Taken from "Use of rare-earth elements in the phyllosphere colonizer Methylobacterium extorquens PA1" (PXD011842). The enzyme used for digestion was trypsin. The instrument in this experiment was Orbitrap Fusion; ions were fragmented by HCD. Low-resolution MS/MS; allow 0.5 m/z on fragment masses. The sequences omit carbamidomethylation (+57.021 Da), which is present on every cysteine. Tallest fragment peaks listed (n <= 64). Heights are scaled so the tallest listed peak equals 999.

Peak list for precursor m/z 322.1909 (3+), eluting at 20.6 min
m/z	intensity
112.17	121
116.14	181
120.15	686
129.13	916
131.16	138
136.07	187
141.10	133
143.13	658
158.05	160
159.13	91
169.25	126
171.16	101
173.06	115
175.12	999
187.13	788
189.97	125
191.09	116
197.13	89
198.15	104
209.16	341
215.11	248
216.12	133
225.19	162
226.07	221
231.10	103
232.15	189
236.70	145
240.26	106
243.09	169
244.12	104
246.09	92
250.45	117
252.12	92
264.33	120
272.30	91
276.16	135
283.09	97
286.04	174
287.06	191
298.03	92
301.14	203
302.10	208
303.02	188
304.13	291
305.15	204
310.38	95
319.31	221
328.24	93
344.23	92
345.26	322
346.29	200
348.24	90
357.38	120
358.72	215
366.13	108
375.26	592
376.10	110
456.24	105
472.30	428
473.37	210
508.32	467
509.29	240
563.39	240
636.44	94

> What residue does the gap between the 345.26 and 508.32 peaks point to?
The step is 163.06; tyrosine (Y) has residue mass 163.06 and matches it.

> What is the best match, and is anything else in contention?
TINKYLGR
Chance of being right: 99%
Other possibilities: nothing close

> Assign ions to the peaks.
136.07 -> imm. Y, 175.12 -> y1, 187.13 -> a2, 197.13 -> b2-H2O, 215.11 -> b2, 232.15 -> y2, 328.24 -> y3-NH3, 345.26 -> y3, 508.32 -> y4, 636.44 -> y5

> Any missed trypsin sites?
It contains 1, located after K4.

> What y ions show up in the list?
y1, y2, y3, y4 and y5.